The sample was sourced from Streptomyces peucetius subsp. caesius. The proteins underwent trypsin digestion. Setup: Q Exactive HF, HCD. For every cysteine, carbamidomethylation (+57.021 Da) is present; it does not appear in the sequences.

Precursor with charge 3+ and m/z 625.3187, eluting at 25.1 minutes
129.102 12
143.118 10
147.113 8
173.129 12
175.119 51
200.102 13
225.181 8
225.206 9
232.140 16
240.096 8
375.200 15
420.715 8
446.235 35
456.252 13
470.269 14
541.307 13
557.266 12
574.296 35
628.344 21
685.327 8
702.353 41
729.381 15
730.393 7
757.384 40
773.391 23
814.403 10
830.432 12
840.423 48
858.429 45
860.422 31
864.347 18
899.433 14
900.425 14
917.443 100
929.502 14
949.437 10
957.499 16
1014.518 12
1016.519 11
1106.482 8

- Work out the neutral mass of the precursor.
  Taking the proton mass 1.00728 off the m/z and then multiplying by 3 gives 1872.934 Da.

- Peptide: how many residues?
  It contains 18 residues.

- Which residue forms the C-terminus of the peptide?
  Arginine, R.

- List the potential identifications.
  LRAEASETVGSAQQAAER
P(correct): 99%
Next best: n/a

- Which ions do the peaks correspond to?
  y1 175.119, AQ internal 200.102, y3 375.200, b8-H2O^2 420.715, y4 446.235, b4 470.269, b5 541.307, y5-NH3 557.266, y5 574.296, b6 628.344, y6-NH3 685.327, y6 702.353, b7 757.384, y7 773.391, a8 830.432, b8-H2O 840.423, b8 858.429, y8 860.422, y9-H2O 899.433, y9-NH3 900.425, y9 917.443, a9 929.502, b9 957.499, b10 1014.518, y10 1016.519